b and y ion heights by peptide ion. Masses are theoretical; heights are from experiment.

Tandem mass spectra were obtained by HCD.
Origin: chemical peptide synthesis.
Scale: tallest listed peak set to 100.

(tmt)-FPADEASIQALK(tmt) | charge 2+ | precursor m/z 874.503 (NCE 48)
1. 376.276   66 [y1+]
2. 377.239   100 [b1+]
3. 474.291   7 [b2+]
4. 489.360   31 [y2+]
5. 545.328   10 [b3+]
6. 560.397   24 [y3+]
7. 660.355   51 [b4+]
8. 688.456   13 [y4+]
9. 789.398   21 [b5+]
10. 801.540   4 [y5+]
11. 860.435   13 [b6+]
12. 888.572   3 [y6+]
13. 947.467   15 [b7+]
14. 1060.551   2 [b8+]
15. 1371.768   2 [y11+]

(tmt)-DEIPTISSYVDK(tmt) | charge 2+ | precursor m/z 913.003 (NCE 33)
1. 345.197   26 [b1+]
2. 376.276   74 [y1+]
3. 474.240   100 [b2+]
4. 491.303   17 [y2+]
5. 587.324   82 [b3+]
6. 590.371   9 [y3+]
7. 619.845   2 [y9++]
8. 684.377   3 [b4+]
9. 753.434   5 [y4+]
10. 785.424   7 [b5+]
11. 840.466   6 [y5+]
12. 898.508   8 [b6+]
13. 927.498   15 [y6+]
14. 985.540   3 [b7+]
15. 1040.583   3 [y7+]
16. 1072.572   2 [b8+]
17. 1141.630   2 [y8+]
18. 1235.636   2 [b9+]
19. 1238.683   37 [y9+]
20. 1334.704   1 [b10+]
21. 1351.767   3 [y10+]
22. 1449.731   4 [b11+]
23. 1480.810   2 [y11+]

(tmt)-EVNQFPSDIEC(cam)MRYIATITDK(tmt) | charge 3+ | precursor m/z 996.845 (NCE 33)
1. 359.213   33 [b1+]
2. 376.276   100 [y1+]
3. 458.281   17 [b2+]
4. 700.383   17 [b4+]
5. 847.451   33 [b5+]
6. 921.986   83 [y13++]
7. 1071.542   33 [y16++]
8. 1146.563   33 [b8+]
9. 1307.130   17 [b20++]

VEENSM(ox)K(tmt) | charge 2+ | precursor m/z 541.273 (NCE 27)
1. 229.118   100 [b2+]
2. 358.161   44 [b3+]
3. 362.697   29 [y4++]
4. 376.276   67 [y1+]
5. 427.218   76 [y5++]
6. 491.739   33 [y6++]
7. 523.311   36 [y2+]
8. 610.343   72 [y3+]
9. 724.386   69 [y4+]
10. 853.429   55 [y5+]

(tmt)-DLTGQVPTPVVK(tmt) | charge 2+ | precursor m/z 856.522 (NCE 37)
1. 345.197   39 [b1+]
2. 376.276   55 [y1+]
3. 458.281   20 [b2+]
4. 475.344   27 [y2+]
5. 559.329   21 [b3+]
6. 574.413   3 [y3+]
7. 616.350   16 [b4+]
8. 671.465   62 [y4+]
9. 744.409   100 [b5+]
10. 772.513   7 [y5+]
11. 843.477   69 [b6+]
12. 869.566   75 [y6+]
13. 968.634   10 [y7+]
14. 1041.578   9 [b8+]
15. 1153.714   7 [y9+]
16. 1237.699   4 [b10+]
17. 1254.762   4 [y10+]

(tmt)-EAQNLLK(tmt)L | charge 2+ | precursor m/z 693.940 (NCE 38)
1. 132.102   5 [y1+]
2. 359.213   100 [b1+]
3. 430.250   45 [b2+]
4. 489.360   72 [y2+]
5. 558.308   45 [b3+]
6. 602.444   43 [y3+]
7. 628.392   85 [b7++]
8. 672.351   66 [b4+]
9. 715.528   22 [y4+]
10. 785.435   61 [b5+]
11. 898.520   50 [b6+]
12. 957.629   15 [y6+]
13. 1028.667   25 [y7+]

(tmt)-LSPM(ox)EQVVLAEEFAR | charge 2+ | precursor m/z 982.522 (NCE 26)
1. 175.119   14 [y1+]
2. 246.156   4 [y2+]
3. 343.254   72 [b1+]
4. 393.224   21 [y3+]
5. 430.286   100 [b2+]
6. 522.267   25 [y4+]
7. 674.374   5 [b4+]
8. 722.347   13 [y6+]
9. 767.882   15 [y13++]
10. 803.417   15 [b5+]
11. 811.398   18 [y14++]
12. 835.431   15 [y7+]
13. 934.499   12 [y8+]
14. 1030.544   11 [b7+]
15. 1033.568   8 [y9+]
16. 1129.612   14 [b8+]
17. 1161.626   10 [y10+]
18. 1242.697   8 [b9+]
19. 1442.776   9 [b11+]
20. 1534.757   18 [y13+]
21. 1621.789   8 [y14+]